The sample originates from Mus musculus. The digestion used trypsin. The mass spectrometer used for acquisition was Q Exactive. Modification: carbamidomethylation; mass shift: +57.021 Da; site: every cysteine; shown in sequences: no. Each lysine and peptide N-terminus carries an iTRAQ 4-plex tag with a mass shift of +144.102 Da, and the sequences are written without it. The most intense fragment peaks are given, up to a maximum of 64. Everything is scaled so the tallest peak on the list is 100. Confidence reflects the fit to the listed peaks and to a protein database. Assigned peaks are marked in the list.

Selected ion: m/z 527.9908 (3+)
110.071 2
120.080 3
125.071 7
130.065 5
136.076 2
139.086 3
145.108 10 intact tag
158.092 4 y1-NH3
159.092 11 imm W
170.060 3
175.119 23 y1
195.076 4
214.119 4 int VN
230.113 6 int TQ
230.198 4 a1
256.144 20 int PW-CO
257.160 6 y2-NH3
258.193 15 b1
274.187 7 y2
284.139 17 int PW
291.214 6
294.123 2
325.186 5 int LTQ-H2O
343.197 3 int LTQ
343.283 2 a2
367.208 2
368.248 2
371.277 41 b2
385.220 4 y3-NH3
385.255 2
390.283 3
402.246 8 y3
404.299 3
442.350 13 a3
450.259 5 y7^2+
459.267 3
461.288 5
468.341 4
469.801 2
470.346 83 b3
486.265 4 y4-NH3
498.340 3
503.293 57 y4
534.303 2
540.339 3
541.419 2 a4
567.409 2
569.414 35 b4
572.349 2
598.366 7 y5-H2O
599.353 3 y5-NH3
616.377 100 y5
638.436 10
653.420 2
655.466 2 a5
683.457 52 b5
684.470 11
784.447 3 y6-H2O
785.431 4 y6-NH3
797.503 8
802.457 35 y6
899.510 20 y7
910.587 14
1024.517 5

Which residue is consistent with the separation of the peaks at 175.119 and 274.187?
Gap 99.068: valine (V), residue mass 99.068.

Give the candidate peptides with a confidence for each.
- LLVVNPWLTQVR | 0.99

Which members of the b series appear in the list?
b1, b2, b3, b4 and b5.